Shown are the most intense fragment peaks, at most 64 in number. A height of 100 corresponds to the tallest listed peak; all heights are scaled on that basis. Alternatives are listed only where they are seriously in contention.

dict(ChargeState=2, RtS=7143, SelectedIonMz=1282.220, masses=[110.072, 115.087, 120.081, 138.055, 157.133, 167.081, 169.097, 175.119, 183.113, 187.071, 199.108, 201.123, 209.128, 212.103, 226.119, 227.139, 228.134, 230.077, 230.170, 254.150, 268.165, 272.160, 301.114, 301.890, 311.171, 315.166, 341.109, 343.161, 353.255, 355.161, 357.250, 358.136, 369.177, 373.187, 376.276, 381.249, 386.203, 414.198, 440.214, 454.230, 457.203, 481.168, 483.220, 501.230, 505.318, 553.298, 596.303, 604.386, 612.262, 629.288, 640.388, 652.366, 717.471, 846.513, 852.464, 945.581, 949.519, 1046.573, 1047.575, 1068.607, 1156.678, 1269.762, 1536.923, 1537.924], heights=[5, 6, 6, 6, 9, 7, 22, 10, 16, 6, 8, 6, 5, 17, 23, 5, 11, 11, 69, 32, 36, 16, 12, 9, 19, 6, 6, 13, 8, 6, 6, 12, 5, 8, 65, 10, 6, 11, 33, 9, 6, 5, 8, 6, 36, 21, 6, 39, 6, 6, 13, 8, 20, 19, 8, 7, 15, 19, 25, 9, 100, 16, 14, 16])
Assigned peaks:
y1 +K(tmt) 376.276
y2 +E 505.318
y3 +V 604.386
y4 +I 717.471
y5 +E 846.513
y6 +V 945.581
y8 +PN 1156.678
y9 +I 1269.762
y12 +PAV 1536.923
b2 +IS 201.123
b3 +A 272.160
b2-18 183.113
b3-18 254.150
b6-18 596.303
internal AGV 228.134
internal PAV 268.165
internal NDA 301.114
internal PNV 311.171
internal IND 343.161
internal GEPA 355.161
internal NDAG 358.136
internal PAVI 381.249
internal SAIN 386.203
internal AIND 414.198
internal PNVE 440.214
internal PNVEI 553.298
internal PNVEIV 652.366
whole tag 230.170
y12 isotope 1537.924
Putative peptide: ISAINDAGVGEPAVIPNVEIVEK(tmt) (prob. 0.98)
Molecular formula: C111[13C]4H192N27[15N]O37
Calculated monoisotopic mass: 2562.4108 Da
Protein match: Titin (Ttn, A2ASS6)
Protein's organism: Mus musculus
Neutral mass: 2562.425 Da
Residues whose order the peaks leave open: I1-S2, I4-E11, P12-V14, P16-N17

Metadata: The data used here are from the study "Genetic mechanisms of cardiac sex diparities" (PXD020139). The biological source of the sample is Mus musculus. The study examines sex differences in mouse heart proteomes across the genetically diverse Collaborative Cross founder strains, in four core genotypes mice separating hormonal from chromosomal effects, and in embryonic day 9.5 hearts. Adult hearts were quantified with TMT 10-plex sets mixing sexes and strains or genotypes; embryonic hearts were analysed label-free. Experimental condition: material: heart; mixed conditions: sexes and strains or genotypes in one TMT set; fraction: 3. Digested with trypsin. These are HCD spectra acquired on Q Exactive HF.